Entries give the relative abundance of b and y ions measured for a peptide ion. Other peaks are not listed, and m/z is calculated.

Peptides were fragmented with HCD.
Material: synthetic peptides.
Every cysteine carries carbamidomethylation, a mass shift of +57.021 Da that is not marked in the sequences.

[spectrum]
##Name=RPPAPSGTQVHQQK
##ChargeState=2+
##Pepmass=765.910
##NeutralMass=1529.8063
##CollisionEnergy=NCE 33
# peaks
628.828:100.0 b_12(2+)
692.858:67.0 b_13(2+)
1128.591:61.5 b_11
991.532:58.4 b_10
540.289:40.7 y_4
564.799:39.7 b_11(2+)
1256.649:22.2 b_12
403.230:17.2 y_3
892.464:16.7 b_9
422.251:14.9 b_4
275.171:14.7 y_2
687.860:9.9 y_13(2+)

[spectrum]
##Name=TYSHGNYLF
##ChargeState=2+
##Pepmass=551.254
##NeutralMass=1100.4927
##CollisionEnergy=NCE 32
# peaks
823.337:100.0 b_7
166.086:80.5 y_1
660.274:36.4 b_6
936.421:16.8 b_8
279.170:10.9 y_2
546.231:6.5 b_5
489.209:6.4 b_4
412.172:4.0 b_7(2+)
837.389:3.4 y_7
265.118:2.6 b_2
330.640:2.3 b_6(2+)
468.714:1.7 b_8(2+)

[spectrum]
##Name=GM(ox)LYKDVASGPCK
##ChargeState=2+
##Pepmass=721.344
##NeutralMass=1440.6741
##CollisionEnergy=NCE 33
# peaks
205.064:100.0 b_2
833.382:98.2 y_8
961.477:90.3 y_9
619.287:67.5 y_6
318.148:61.9 b_3
548.250:61.7 y_5
1124.541:57.9 y_10
461.218:50.5 y_4
404.196:45.9 y_3
718.355:40.3 y_7
1237.625:22.9 y_11
562.774:22.7 y_10(2+)
307.143:19.0 y_2
481.242:18.8 y_9(2+)
147.113:18.3 y_1
724.333:12.9 b_6
1038.492:12.3 b_10
823.402:9.6 b_7
894.439:7.8 b_8
692.834:5.8 y_12(2+)
981.471:4.5 b_9
1295.576:2.6 b_12
609.307:0.9 b_5
568.276:0.9 b_11(2+)

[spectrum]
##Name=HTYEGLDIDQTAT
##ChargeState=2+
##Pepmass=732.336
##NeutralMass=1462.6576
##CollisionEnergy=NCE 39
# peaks
816.352:100.0 b_7
239.114:93.6 b_2
588.241:31.2 b_5
531.220:28.2 b_4
701.325:24.4 b_6
120.066:24.4 y_1
402.177:19.0 b_3
1044.463:17.8 b_9
191.103:15.6 y_2
929.436:10.7 b_8
351.166:4.6 b_6(2+)
292.150:2.0 y_3
1172.522:1.9 b_10
408.680:1.7 b_7(2+)
1062.495:0.6 y_10

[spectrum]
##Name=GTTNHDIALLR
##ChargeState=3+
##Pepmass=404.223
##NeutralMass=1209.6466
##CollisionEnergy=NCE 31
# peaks
472.324:100.0 y_4
419.251:60.0 y_7(2+)
401.287:58.6 y_3
700.435:44.5 y_6
288.203:36.4 y_2
526.796:34.7 y_9(2+)
585.408:34.4 y_5
175.119:31.3 y_1
159.076:21.9 b_2
837.494:17.3 y_7
476.272:16.7 y_8(2+)
518.775:15.5 b_10(2+)
626.253:9.7 b_6
739.337:4.1 b_7
201.147:2.9 y_3(2+)
236.666:1.9 y_4(2+)

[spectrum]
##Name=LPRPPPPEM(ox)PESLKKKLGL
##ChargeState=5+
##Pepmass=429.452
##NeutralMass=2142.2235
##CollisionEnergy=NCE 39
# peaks
281.179:100.0 b_5(2+)
232.653:92.2 b_4(2+)
329.705:51.6 b_6(2+)
211.144:46.9 b_2
464.298:46.6 b_4
556.856:39.9 y_10(2+)
430.302:34.9 y_4
558.397:31.8 y_5
132.102:31.2 y_1
367.245:24.7 b_3
189.123:21.3 y_2
686.492:19.3 y_6
443.808:16.1 y_8(2+)
378.232:10.7 b_7(2+)
886.608:9.5 y_8
442.753:9.4 b_8(2+)
508.329:9.1 y_9(2+)
743.421:9.0 y_13(2+)
184.126:7.5 b_3(2+)
561.351:6.9 b_5
302.207:5.7 y_3
1112.704:5.6 y_10
1015.651:5.3 y_9
799.576:4.6 y_7
658.404:3.6 b_6
371.573:3.3 y_10(3+)
343.750:2.9 y_6(2+)

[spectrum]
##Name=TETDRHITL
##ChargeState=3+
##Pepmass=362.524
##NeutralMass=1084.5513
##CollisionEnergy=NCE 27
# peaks
233.150:100.0 y_2
740.332:87.8 b_6
132.102:69.2 y_1
370.670:47.8 b_6(2+)
427.212:47.0 b_7(2+)
428.238:41.3 y_7(2+)
492.759:33.9 y_8(2+)
231.098:32.0 b_2
603.273:24.6 b_5
754.421:10.1 y_6
477.736:9.9 b_8(2+)
853.416:6.3 b_7
855.468:4.2 y_7
639.394:4.1 y_5
320.200:3.3 y_5(2+)
346.234:2.5 y_3
302.140:1.9 b_5(2+)
377.714:1.7 y_6(2+)

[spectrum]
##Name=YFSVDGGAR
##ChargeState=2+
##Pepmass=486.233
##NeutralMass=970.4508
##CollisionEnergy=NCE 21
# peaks
661.326:100.0 y_7
311.139:32.3 b_2
475.226:17.3 y_5
574.294:11.1 y_6
808.395:9.1 y_8
360.199:6.8 y_4
398.171:6.7 b_3
404.701:3.0 y_8(2+)
612.266:1.5 b_5
331.167:0.9 y_7(2+)
303.178:0.7 y_3
497.239:0.6 b_4
175.119:0.5 y_1
246.156:0.1 y_2

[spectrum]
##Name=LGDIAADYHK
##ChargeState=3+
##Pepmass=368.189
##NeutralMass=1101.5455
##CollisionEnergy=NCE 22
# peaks
495.238:100.0 y_9(2+)
704.336:37.8 y_6
633.299:29.4 y_5
409.214:20.6 y_7(2+)
286.140:20.3 b_3
562.262:13.6 y_4
466.727:13.2 y_8(2+)
352.672:8.0 y_6(2+)
447.235:7.4 y_3
171.113:7.0 b_2
224.121:6.7 y_3(2+)
399.224:5.5 b_4
470.261:5.1 b_5
284.172:4.2 y_2
147.113:3.8 y_1
317.153:3.5 y_5(2+)
817.420:2.9 y_7
281.635:1.8 y_4(2+)
656.325:0.9 b_7
541.298:0.7 b_6